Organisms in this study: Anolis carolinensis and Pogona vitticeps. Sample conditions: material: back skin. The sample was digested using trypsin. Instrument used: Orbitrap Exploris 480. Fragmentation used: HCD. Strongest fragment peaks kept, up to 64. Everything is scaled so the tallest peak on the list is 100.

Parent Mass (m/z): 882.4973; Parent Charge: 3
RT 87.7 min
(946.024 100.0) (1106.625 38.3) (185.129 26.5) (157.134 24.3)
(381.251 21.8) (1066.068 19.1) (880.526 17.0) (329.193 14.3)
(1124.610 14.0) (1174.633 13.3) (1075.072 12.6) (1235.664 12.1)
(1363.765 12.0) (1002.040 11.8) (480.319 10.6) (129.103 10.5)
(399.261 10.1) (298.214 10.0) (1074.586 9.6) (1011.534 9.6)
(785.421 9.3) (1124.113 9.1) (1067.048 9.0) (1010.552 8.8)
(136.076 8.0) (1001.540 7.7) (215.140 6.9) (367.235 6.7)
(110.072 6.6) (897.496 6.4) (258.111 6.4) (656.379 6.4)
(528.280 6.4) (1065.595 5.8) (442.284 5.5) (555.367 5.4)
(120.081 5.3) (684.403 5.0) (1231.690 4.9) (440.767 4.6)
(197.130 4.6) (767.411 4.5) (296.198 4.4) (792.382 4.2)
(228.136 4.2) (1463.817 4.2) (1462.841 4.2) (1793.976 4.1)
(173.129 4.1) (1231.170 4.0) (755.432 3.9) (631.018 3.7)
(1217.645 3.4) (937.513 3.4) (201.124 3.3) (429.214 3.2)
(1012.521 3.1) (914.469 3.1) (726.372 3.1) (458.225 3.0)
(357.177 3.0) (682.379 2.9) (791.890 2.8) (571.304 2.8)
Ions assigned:
ion	m/z
y17^2+	946.024
y10	1106.625
b2	185.129
a2	157.134
b4-18	381.251
y19-17^2+	1066.068
y8	880.526
y3	329.193
y20^2+ 13C	1124.610
y21^2+	1174.633
y11	1235.664
y12	1363.765
y18-17^2+	1002.040
b5-18	480.319
b4	399.261
b3	298.214
y19^2+	1074.586
y20^2+	1124.113
y18^2+	1010.552
y18-18^2+	1001.540
int(LT)	215.140
y16^2+	897.496
int(QE)	258.111
int(PPSFVK)	656.379
int(PPSFV)	528.280
y4	442.284
y5	555.367
imm F	120.081
y6	684.403
y8^2+	440.767
int(PV)	197.130
int(VQ)	228.136
y13	1462.841
y16	1793.976
int(TV-28)	173.129
y22^2+	1231.170
b7	755.432
y11-18	1217.645
y17-17^2+	937.513
int(TV)	201.124
int(PPSF)	429.214
int(TVQE)	458.225
int(VQE)	357.177
y12^2+	682.379
Rank 1: AILTVQEPPSFVKEPEPVEILPGR, 0.99
Modified residues: none
Chemical formula: C122H197N29O36
Theoretical neutral mass: 2644.4476 Da
Matched intensity: 81%
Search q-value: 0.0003
Organism: Pogona vitticeps
Observed mass: 2644.470 Da